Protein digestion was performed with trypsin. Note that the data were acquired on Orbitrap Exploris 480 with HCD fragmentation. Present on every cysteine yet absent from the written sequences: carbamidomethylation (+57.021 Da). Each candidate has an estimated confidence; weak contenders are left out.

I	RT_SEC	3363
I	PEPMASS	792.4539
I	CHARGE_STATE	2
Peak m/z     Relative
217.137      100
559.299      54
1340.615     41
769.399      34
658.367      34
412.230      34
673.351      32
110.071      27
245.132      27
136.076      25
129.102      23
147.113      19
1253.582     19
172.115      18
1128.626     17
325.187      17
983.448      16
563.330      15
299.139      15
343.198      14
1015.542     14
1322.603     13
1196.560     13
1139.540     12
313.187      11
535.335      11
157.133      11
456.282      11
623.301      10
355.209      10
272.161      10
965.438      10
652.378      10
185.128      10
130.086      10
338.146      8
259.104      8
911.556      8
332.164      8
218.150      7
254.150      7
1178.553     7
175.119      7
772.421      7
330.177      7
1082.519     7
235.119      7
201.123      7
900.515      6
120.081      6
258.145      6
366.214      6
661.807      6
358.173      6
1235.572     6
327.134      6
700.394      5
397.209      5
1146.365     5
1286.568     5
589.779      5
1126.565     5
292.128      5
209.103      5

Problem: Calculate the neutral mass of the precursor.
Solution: Applying (m/z − 1.00728) × 2 yields 1582.893 Da.

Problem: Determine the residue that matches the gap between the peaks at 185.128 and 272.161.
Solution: The separation is 87.033, consistent with serine (S) at residue mass 87.032.

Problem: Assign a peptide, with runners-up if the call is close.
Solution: {"ALSAIIDKVPSNVEK": "99%"}

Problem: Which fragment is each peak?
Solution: 129.102 -> y(1)-H2O; 130.086 -> y(1)-NH3; 147.113 -> y(1); 157.133 -> a(2); 185.128 -> b(2); 254.150 -> b(3)-H2O; 258.145 -> y(2)-H2O; 272.161 -> b(3); 325.187 -> b(4)-H2O; 343.198 -> b(4); 456.282 -> b(5); 673.351 -> y(6); 700.394 -> y(13)(2+); 772.421 -> y(7); 900.515 -> y(8); 911.556 -> b(9); 1015.542 -> y(9); 1128.626 -> y(10)

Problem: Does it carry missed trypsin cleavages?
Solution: The chain stayed uncut after K8, which makes 1.

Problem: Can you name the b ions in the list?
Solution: b2, b3, b4, b5 and b9.

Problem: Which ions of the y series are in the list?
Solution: y1, y6, y7, y8, y9, y10 and y13.

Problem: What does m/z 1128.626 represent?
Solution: The identity of the m/z 1128.626 peak is y(10): the last 10 residues (IDKVPSNVEK), charge 1+.